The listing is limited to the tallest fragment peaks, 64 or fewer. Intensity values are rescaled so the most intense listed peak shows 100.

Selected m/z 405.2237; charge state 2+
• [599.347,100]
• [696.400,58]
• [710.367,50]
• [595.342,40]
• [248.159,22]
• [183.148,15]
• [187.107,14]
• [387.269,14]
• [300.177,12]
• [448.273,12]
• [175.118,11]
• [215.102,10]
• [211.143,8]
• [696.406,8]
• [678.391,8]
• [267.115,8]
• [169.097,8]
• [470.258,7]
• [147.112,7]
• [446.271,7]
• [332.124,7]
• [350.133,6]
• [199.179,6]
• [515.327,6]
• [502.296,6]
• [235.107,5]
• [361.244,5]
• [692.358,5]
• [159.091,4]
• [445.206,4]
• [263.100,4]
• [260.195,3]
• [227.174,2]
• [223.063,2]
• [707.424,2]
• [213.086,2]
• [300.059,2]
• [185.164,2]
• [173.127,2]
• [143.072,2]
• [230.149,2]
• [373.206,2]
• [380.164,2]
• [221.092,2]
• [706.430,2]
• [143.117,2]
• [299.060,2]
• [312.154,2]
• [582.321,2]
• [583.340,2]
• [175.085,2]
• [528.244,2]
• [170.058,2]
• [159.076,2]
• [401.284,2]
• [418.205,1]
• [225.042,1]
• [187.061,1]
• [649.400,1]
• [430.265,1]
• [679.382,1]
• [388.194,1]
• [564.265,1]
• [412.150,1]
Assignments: 147.112 [y1]; 187.107 [a2]; 215.102 [b2]; 230.149 [y2-H2O]; 248.159 [y2]; 332.124 [int(DFS-H2O)]; 350.133 [int(DFS)]; 361.244 [y3]; 430.265 [y4-H2O]; 448.273 [y4]; 595.342 [y5]; 692.358 [y6-H2O]; 710.367 [y6]
Best candidate: VDFSITK (0.99)
Modifications: none
Molecular formula: C37H60N8O12
Monoisotopic mass: 808.4331 Da
Bonds covered: 6 of 6
Protein match: Transformer-2 protein homolog beta (TRA2B, P62995)
Taxon: Homo sapiens
Measured neutral mass: 808.433 Da

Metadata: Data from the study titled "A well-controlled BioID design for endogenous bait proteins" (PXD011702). This sample is of Homo sapiens origin. The sample was digested using trypsin. MS/MS acquired on Q Exactive. Multiply charged fragments may be listed at their singly charged m/z, since the data were charge-deconvoluted.